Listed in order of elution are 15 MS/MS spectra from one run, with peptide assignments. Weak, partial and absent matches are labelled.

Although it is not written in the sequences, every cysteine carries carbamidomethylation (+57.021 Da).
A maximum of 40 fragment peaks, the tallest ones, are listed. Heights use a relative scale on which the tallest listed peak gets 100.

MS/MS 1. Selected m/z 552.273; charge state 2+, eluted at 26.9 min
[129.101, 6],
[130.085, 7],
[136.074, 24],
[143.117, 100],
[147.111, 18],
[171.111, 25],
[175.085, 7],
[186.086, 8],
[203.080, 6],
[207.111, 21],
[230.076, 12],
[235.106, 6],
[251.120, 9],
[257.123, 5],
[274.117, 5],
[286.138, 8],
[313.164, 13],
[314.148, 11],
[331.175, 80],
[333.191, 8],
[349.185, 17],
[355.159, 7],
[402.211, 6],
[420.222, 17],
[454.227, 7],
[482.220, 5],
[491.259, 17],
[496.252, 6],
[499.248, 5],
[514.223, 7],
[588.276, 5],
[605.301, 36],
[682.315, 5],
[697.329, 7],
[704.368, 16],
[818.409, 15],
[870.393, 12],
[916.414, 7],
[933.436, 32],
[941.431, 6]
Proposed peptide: GLDNVNAAW(+15.99)K
Posterior probability: 0.75
Neutral mass: 1102.531 Da
Matched peaks: y1-H2O (129.101), y1-NH3 (130.085), a2 (143.117), y1 (147.111), b2 (171.111), NA internal (186.086), DN internal (230.076), NAA internal (257.123), AW(+15.99) internal (274.117), b3 (286.138), y2-H2O (331.175), y2 (349.185), y3-H2O (402.211), y3 (420.222), b5-NH3 (482.220), y4 (491.259), b5 (499.248), y5-NH3 (588.276), y5 (605.301), y6 (704.368), y7 (818.409), y8-NH3 (916.414), y8 (933.436)

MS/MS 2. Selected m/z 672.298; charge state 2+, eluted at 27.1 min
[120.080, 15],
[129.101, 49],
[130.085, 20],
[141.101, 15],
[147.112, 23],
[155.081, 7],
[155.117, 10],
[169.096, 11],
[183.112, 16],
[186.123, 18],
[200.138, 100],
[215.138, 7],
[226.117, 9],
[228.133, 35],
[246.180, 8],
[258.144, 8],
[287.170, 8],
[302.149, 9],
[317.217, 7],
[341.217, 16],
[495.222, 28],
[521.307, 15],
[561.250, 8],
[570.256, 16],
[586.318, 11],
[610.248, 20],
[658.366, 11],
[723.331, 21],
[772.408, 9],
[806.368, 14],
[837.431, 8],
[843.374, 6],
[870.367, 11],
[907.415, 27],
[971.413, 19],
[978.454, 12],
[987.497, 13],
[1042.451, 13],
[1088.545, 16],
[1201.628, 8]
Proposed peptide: FGPATM(+15.99)LDGM(+31.99)QK
Posterior probability: 0.85
Protein match: acetyl-CoA C-acetyltransferase (Fjoh_4612, A5FB08)
Protein positions: 134-145
Neutral mass: 1342.581 Da
Matched peaks: Imm-F (120.080), y1-H2O (129.101), y1-NH3 (130.085), y1 (147.112), GPA internal (226.117), y2-NH3 (258.144), b3 (302.149), y4 (495.222), y10-H2O 2+ (561.250), y10 2+ (570.256), y5 (610.248), y6 (723.331), y7-CH4SO (806.368), y7 (870.367), y8-CH4SO (907.415), y8 (971.413), y9-CH4SO (978.454), y9 (1042.451)

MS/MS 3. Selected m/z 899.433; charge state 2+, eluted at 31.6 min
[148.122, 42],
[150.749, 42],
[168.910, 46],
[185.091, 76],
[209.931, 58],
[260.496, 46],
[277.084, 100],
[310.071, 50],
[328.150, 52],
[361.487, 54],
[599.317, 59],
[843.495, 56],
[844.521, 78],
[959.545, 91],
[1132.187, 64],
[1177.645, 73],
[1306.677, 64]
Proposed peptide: M(+15.99)EQSEFADGISALAGKK
Posterior probability: 0.90
Protein match: Ketol-acid reductoisomerase (NADP(+)) (ilvC, A5FFY3)
Protein positions: 23-39
Neutral mass: 1796.851 Da
Peptide ends: one end was not made by the enzyme
Matched peaks: b2 (277.084), y9 (844.521), y10 (959.545), y12 (1177.645), y13 (1306.677)

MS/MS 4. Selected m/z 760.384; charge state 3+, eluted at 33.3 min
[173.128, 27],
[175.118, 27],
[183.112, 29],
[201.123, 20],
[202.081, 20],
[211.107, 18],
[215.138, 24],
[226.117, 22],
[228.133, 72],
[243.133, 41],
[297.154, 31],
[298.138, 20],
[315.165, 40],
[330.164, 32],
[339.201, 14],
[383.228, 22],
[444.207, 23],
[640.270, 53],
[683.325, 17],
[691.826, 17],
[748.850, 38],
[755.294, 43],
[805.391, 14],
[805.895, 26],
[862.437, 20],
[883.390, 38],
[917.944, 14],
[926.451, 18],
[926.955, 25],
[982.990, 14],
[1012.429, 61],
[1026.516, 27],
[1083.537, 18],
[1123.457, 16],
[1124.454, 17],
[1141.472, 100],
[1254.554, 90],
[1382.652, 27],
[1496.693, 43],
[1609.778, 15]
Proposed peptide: INSLEILNKLEEKDM(+31.99)QSSR
Posterior probability: 0.80
Neutral mass: 2278.130 Da
Matched peaks: SL-CO internal (173.128), y1 (175.118), SL-H2O internal (183.112), SL internal (201.123), NS internal (202.081), b2-NH3 (211.107), LE-CO internal (215.138), b2 (228.133), LE internal (243.133), b3-H2O (297.154), b3-NH3 (298.138), b3 (315.165), SLE internal (330.164), NSLE internal (444.207), y5 (640.270), y11 2+ (691.826), y12 2+ (748.850), y6 (755.294), y13 2+ (805.391), y13 2+ M+1 (805.895), y7 (883.390), y15-NH3 2+ (917.944), y15 2+ (926.451), y15 2+ M+1 (926.955), y16 2+ (982.990), y8 (1012.429), y17 2+ (1026.516), y18 2+ (1083.537), y9-H2O (1123.457), y9-NH3 (1124.454), y9 (1141.472), y10 (1254.554), y11 (1382.652), y12 (1496.693), y13 (1609.778)

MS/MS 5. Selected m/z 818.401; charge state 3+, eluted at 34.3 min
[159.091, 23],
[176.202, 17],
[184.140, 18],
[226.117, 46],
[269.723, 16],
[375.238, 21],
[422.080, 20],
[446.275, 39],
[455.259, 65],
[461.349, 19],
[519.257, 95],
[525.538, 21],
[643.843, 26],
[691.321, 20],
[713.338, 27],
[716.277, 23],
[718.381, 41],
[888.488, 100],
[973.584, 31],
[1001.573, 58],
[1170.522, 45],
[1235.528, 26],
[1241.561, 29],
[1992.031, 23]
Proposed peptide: KFVASGQLGIFAN(+0.98)GYWGHPQM(+15.99)K
Posterior probability: 0.90
Protein match: Nickel-dependent hydrogenase, large subunit (Fjoh_3907, A5FD05)
Protein positions: 157-178
Neutral mass: 2452.181 Da
Matched peaks: Imm-W (159.091), PQ internal (226.117), b3 (375.238), b4 (446.275), y4-CH4SO (455.259), y4 (519.257), y6 (713.338), b7 (718.381), b9 (888.488), a10 (973.584), b10 (1001.573), y10-CH4SO (1170.522), y11-CH4SO (1241.561)

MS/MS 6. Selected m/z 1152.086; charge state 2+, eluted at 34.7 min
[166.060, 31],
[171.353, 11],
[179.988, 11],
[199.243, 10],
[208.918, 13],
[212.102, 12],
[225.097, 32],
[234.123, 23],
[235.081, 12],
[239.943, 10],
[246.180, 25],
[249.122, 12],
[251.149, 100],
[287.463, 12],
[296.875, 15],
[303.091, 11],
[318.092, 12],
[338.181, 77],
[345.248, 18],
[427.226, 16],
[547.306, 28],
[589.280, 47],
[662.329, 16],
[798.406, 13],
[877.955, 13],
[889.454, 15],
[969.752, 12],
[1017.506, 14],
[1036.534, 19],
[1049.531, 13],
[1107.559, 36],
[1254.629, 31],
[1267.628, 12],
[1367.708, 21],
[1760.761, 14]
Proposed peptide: IHSPNKEELFAFNLDSDVVK as its M+1 isotope
Posterior probability: 0.75
Competing matches: IHSPN(+0.98)KEELFAFNLDSDVVK - 0.25
Protein match: Cof-like hydrolase (Fjoh_2727, A5FGB8)
Protein positions: 80-99
Neutral mass: 2302.157 Da (M+1 peak)
Matched peaks, taking the likeliest candidate: PN internal (212.102), HS internal (225.097), y2 (246.180), b2 (251.149), DSD internal (318.092), b3 (338.181), y3 (345.248), SPNK internal (427.226), y5 (547.306), y6 (662.329), y8 (889.454), y18-H2O 2+ (1017.506), y9 (1036.534), y10 (1107.559), y11 (1254.629), y12 (1367.708)

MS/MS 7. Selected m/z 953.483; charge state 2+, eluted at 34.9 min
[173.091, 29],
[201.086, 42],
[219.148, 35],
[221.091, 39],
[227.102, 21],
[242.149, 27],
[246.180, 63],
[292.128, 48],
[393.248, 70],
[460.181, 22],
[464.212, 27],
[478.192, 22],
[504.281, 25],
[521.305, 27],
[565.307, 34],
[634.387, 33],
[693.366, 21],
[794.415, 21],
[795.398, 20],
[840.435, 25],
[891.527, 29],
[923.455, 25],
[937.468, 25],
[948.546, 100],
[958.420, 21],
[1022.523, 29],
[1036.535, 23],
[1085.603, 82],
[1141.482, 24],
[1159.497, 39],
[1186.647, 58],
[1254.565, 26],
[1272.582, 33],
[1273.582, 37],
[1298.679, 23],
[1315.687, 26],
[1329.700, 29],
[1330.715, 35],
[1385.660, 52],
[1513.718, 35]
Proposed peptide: GEYGAVE(+14.02)THGGSLLQFVK
Posterior probability: 0.70
Competing matches: GE(+14.02)YGAVETHGGSLLQFVK - 0.15
Protein match: Cytochrome c oxidase, subunit III (Fjoh_1660, A5FJD2)
Protein positions: 142-159
Neutral mass: 1904.951 Da
Matched peaks, taking the likeliest candidate: YG internal (221.091), LQ internal (242.149), y2 (246.180), YGA internal (292.128), y3 (393.248), b5-H2O (460.181), b5 (478.192), y4-NH3 (504.281), y4 (521.305), y5 (634.387), y8 (891.527), y9 (948.546), b9 (958.420), y10 (1085.603), b12-H2O (1141.482), b12 (1159.497), y11 (1186.647), b13-H2O (1254.565), b13 (1272.582), b13 M+1 (1273.582), y12 (1329.700), y12 M+1 (1330.715), b14 (1385.660), b15 (1513.718)

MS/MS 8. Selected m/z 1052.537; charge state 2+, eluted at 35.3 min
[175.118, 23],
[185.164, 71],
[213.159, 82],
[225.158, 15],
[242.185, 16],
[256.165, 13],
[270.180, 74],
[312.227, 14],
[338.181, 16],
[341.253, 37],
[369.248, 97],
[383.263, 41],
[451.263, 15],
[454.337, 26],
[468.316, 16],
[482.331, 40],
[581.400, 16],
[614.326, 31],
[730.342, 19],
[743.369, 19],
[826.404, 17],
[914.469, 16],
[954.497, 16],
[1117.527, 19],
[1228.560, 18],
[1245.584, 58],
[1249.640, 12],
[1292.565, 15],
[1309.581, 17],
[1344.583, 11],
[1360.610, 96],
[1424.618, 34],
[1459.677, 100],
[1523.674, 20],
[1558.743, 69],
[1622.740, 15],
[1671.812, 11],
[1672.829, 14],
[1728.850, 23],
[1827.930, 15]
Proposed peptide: LVVGIVVDQM(+31.99)KM(+15.99)EYLYR
Posterior probability: 0.85
Protein match: Type I phosphodiesterase/nucleotide pyrophosphatase (Fjoh_0023, A5FP14)
Protein positions: 24-40
Neutral mass: 2103.059 Da
Matched peaks: y1 (175.118), a2 (185.164), b2 (213.159), VVG internal (256.165), VGI internal (270.180), b3 (312.227), y2 (338.181), a4 (341.253), b4 (369.248), y3 (451.263), a5 (454.337), b5 (482.331), b6 (581.400), y4 (614.326), y5 (743.369), y6-CH4SO (826.404), y7-CH4SO (954.497), y8-CH4SO (1117.527), y9-CH4SO (1245.584), y9-NH3 (1292.565), y9 (1309.581), y10-CH4SO (1360.610), y10 (1424.618), y11-CH4SO (1459.677), y11 (1523.674), y12-CH4SO (1558.743), y12 (1622.740), y14-CH4SO (1728.850), y15-CH4SO (1827.930)

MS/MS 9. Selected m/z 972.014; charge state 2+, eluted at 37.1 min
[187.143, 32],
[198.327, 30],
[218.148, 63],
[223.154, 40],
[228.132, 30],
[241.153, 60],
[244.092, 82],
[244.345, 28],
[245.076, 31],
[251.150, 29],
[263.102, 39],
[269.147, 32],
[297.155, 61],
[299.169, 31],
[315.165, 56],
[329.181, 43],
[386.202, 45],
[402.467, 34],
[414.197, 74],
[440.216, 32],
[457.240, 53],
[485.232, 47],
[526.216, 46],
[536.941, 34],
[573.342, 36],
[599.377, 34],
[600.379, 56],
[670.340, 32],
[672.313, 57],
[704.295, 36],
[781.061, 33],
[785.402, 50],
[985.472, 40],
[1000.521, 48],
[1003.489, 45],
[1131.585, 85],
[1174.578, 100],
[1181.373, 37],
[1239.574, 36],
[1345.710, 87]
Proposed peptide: AN(+0.98)GVAAITIKEGDELLEAK
Posterior probability: 0.85
Protein match: DNA gyrase subunit A (gyrA, A5FGR8)
Protein positions: 636-654
Neutral mass: 1942.013 Da
Matched peaks: y2 (218.148), GVA internal (228.132), b3 (244.092), KEG-H2O internal (297.155), GVAA internal (299.169), KEG internal (315.165), y3-H2O (329.181), a5 (386.202), b5 (414.197), a6 (457.240), b6 (485.232), y9-H2O (985.472), y9 (1003.489), y10 (1131.585), y12 (1345.710)

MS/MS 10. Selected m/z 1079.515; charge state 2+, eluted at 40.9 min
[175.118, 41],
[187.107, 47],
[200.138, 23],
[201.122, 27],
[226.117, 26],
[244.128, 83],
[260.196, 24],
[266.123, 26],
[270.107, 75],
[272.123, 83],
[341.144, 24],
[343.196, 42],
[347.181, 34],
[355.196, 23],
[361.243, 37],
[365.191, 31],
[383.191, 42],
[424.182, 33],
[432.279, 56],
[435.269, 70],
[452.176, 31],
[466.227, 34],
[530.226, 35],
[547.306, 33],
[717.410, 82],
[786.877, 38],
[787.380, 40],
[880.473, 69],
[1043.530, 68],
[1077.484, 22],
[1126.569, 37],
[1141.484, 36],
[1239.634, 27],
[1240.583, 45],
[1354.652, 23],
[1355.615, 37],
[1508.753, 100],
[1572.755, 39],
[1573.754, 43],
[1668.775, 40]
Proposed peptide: GN(+0.98)VVTNPGDLM(+15.99)YYGIDATIK
Posterior probability: 0.70
Competing matches: GN(+0.98)VVTNP(+15.99)GDLMYYGIDATIK - 0.15
Protein match: OmpA/MotB domain protein (Fjoh_0697, A5FM39)
Protein positions: 111-130
Neutral mass: 2157.015 Da
Matched peaks, taking the likeliest candidate: a3 (244.128), y2 (260.196), PGD internal (270.107), b3 (272.123), y3 (361.243), PGDL internal (383.191), y4 (432.279), PGDLM(+15.99) internal (530.226), y5 (547.306), y7 (717.410), y14 2+ (786.877), y14 2+ M+1 (787.380), y8 (880.473), y9 (1043.530), y10-CH4SO (1126.569), y14-CH4SO (1508.753), y14 (1572.755), y14 M+1 (1573.754), y15-H2O (1668.775)

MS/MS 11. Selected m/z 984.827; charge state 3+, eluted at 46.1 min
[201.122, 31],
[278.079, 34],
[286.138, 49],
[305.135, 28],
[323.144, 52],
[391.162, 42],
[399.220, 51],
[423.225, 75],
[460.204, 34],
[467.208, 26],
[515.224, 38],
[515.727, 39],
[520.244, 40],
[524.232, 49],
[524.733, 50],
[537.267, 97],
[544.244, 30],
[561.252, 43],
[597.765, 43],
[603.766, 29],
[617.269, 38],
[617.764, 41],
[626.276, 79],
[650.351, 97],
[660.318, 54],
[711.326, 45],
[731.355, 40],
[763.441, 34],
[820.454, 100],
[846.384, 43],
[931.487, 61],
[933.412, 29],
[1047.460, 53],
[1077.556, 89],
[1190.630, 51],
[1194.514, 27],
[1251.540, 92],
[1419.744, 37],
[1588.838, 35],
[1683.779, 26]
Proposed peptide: NAHHTVADSNFGIGIDIIEQGLLNM(+31.99)LK
Posterior probability: 0.85
Protein match: DUF3857 domain-containing protein (Fjoh_1568, A5FJM6)
Protein positions: 639-665
Neutral mass: 2951.459 Da
Matched peaks: TV internal (201.122), NM(+31.99) internal (278.079), VAD internal (286.138), b3-H2O (305.135), b3 (323.144), LNM(+31.99) internal (391.162), IGID internal (399.220), y3 (423.225), b4 (460.204), b9 2+ (467.208), b10-H2O 2+ (515.224), b10-H2O 2+ M+1 (515.727), y4-NH3 (520.244), b10 2+ (524.232), b10 2+ M+1 (524.733), y4 (537.267), b5 (561.252), b11 2+ (597.765), b12-H2O 2+ (617.269), b12-NH3 2+ (617.764), b12 2+ (626.276), y5 (650.351), b6 (660.318), b14 2+ (711.326), b7 (731.355), y6 (763.441), y7 (820.454), b8 (846.384), y8-NH3 (931.487), b9 (933.412), b10 (1047.460), y9 (1077.556), y10 (1190.630), b11 (1194.514), b12 (1251.540), y14 (1588.838)

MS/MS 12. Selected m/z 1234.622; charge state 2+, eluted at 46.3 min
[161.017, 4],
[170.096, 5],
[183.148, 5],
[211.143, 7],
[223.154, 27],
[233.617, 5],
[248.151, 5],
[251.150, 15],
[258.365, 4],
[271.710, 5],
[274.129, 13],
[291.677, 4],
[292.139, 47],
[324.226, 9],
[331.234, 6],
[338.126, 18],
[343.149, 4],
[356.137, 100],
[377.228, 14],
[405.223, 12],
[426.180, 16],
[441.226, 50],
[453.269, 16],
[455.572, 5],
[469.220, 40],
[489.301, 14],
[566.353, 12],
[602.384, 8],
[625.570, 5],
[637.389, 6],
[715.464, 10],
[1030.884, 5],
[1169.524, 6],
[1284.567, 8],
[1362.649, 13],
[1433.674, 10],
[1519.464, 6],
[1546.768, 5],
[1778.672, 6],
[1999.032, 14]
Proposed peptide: AM(+15.99)HIPIIELAGCEADDLIGTIAK as its M+1 isotope
Posterior probability: 0.85
Competing matches: AMH(+15.99)IPIIELAGCEADDLIGTIAK as its M+1 isotope - 0.05
Protein match: DNA polymerase I (polA, A5FJH6)
Protein positions: 101-123
Neutral mass: 2467.229 Da (M+1 peak)
Matched peaks, taking the likeliest candidate: IP-CO internal (183.148), IP internal (211.143), HI-CO internal (223.154), HI internal (251.150), b3-CH4SO (292.139), IPI internal (324.226), y3 (331.234), b3-H2O (338.126), b3 (356.137), b4-CH4SO (405.223), a4 (441.226), PIIE internal (453.269), b4 (469.220), y5 (489.301), PIIEL internal (566.353), y6 (602.384), PIIELA internal (637.389), y7 (715.464), y13 (1362.649), y14 (1433.674), y15 (1546.768), y19 (1999.032)

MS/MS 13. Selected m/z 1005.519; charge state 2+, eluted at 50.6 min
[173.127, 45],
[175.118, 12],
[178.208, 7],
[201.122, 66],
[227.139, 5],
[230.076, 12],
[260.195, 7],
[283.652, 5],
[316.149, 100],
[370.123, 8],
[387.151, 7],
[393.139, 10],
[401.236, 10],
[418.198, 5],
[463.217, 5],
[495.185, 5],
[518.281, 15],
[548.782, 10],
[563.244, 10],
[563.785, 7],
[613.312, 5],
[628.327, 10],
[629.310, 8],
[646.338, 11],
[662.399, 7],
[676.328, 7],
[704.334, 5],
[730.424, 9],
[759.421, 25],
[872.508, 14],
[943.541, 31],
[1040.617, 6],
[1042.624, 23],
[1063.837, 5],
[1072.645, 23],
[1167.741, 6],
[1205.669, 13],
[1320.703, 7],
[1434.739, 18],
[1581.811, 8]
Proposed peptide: SIDIFNN(+0.98)YVALLQEELK
Posterior probability: 0.95
Competing matches: SIDIFN(+0.98)NYVALLQEELK - 0.05
Protein match: Peptidyl-prolyl cis-trans isomerase (Fjoh_3911, A5FCZ3)
Protein positions: 64-80
Neutral mass: 2009.023 Da
Matched peaks, taking the likeliest candidate: a2 (173.127), b2 (201.122), NN(+0.98) internal (230.076), y2 (260.195), b3 (316.149), QEE internal (387.151), NN(+0.98)Y internal (393.139), y4 (518.281), y5-H2O (628.327), y5-NH3 (629.310), y5 (646.338), y6 (759.421), y7 (872.508), y8 (943.541), y10 (1205.669), y11 (1320.703), y12 (1434.739), y13 (1581.811)

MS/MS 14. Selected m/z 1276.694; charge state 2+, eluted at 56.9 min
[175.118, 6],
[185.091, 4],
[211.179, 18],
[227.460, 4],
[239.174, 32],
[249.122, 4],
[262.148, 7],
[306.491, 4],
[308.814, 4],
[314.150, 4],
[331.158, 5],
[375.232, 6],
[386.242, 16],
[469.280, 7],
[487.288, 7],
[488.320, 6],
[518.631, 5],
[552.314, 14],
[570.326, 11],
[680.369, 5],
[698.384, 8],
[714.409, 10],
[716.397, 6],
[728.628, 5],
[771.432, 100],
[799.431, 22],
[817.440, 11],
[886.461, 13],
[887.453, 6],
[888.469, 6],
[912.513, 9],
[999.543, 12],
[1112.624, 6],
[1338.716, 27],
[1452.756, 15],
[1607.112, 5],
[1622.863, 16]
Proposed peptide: (+26.02)-VLFTTQTLGLNPEILDGPEIISR
Posterior probability: 0.90
Protein match: N-acetylglucosamine kinase-like protein (Fjoh_4589, A5FB36)
Protein positions: 23-45
Neutral mass: 2551.373 Da
Matched peaks: y1 (175.118), a2 (211.179), b2 (239.174), FT internal (249.122), y2 (262.148), TTQ internal (331.158), y3 (375.232), b3 (386.242), b4-H2O (469.280), b4 (487.288), y4 (488.320), b5-H2O (570.326), b6-H2O (698.384), y6 (714.409), b6 (716.397), y7 (771.432), b7-H2O (799.431), b7 (817.440), y8 (886.461), b8-H2O (912.513), y9 (999.543), y10 (1112.624), y12 (1338.716), y13 (1452.756), y15 (1622.863)

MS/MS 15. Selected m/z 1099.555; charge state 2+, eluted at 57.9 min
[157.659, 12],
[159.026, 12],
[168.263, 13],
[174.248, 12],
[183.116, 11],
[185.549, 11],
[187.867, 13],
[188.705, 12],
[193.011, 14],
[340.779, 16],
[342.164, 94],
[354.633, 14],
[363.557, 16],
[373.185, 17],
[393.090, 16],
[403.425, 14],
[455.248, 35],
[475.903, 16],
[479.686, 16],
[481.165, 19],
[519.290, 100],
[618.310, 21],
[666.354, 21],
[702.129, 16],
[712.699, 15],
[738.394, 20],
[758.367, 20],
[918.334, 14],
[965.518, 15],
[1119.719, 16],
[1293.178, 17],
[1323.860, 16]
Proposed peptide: (+42.01)-ALDLYGTIIGWSEAFPQFK
Posterior probability: 0.40
Neutral mass: 2197.095 Da
Matched peaks: b3 (342.164), FPQ internal (373.185), b4 (455.248), y4 (519.290), b5 (618.310), y5 (666.354), b7-H2O (758.367)

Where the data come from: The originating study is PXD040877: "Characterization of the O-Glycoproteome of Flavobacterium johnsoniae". The sample analysed here came from Flavobacterium johnsoniae UW101. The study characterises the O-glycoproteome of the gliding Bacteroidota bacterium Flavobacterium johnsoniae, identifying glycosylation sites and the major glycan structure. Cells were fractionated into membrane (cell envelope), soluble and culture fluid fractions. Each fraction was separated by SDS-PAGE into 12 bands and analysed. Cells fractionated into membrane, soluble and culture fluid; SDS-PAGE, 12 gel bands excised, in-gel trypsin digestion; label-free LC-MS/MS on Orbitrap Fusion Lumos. Protein digestion was performed with trypsin. Tandem mass spectra were obtained on Orbitrap Fusion Lumos.